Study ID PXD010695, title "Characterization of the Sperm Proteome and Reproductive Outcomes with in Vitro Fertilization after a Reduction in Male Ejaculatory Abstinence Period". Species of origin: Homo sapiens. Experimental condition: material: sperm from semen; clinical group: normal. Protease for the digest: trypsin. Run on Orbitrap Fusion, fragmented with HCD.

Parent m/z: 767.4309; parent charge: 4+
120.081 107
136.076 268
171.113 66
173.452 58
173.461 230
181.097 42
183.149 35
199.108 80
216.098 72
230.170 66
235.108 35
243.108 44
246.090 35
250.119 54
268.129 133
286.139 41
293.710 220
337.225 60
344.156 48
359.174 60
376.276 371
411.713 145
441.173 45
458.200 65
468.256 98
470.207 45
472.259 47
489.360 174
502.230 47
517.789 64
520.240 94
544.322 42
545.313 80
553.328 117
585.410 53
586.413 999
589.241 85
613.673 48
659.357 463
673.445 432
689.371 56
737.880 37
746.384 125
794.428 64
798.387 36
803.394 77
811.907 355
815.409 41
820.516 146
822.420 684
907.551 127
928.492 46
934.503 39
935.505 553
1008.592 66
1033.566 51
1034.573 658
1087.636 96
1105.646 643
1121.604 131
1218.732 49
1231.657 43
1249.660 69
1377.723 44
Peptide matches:
1) [+229.1629]-ESVNYLVSQQNMLLIPTSFSPLK[+229.1629] (99%)
Chemical formula: C134[13C]8H230N30[15N]2O40S | Theoretical neutral mass: 3065.6877 Da | Mass error: +2.2 ppm | Matched intensity: 80% | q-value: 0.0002 | Species: Homo sapiens | Observed mass: 3065.694 Da | Stretches of unproven order: E1-V3, N11-L14
Interpreted peaks:
| m/z | ion |
|---|---|
| 120.081 | immonium F |
| 136.076 | immonium Y |
| 171.113 | internal PT-CO |
| 181.097 | internal PT-H2O |
| 199.108 | internal PT |
| 216.098 | internal SQ |
| 230.170 | cleaved tag |
| 235.108 | internal SF |
| 243.108 | internal QN |
| 246.090 | internal NM |
| 268.129 | internal PTS-H2O |
| 286.139 | internal PTS |
| 293.710 | y(3)(2+) |
| 337.225 | y(4)(2+) |
| 344.156 | internal SQQ |
| 359.174 | internal NML |
| 376.276 | y(1) |
| 458.200 | internal SQQN |
| 472.259 | internal NMLL |
| 489.360 | y(2) |
| 520.240 | internal PTSFS |
| 544.322 | y(8)-H2O(2+) |
| 545.313 | b(3) |
| 553.328 | y(8)(2+) |
| 586.413 | y(3) |
| 659.357 | b(4) |
| 673.445 | y(4) |
| 794.428 | a(5) |
| 820.516 | y(5) |
| 822.420 | b(5) |
| 907.551 | y(6) |
| 935.505 | b(6) |
| 1008.592 | y(7) |
| 1034.573 | b(7) |
| 1087.636 | y(8)-H2O |
| 1105.646 | y(8) |
| 1121.604 | b(8) |
| 1218.732 | y(9) |
| 1231.657 | b(9)-H2O |
| 1249.660 | b(9) |
| 1377.723 | b(10) |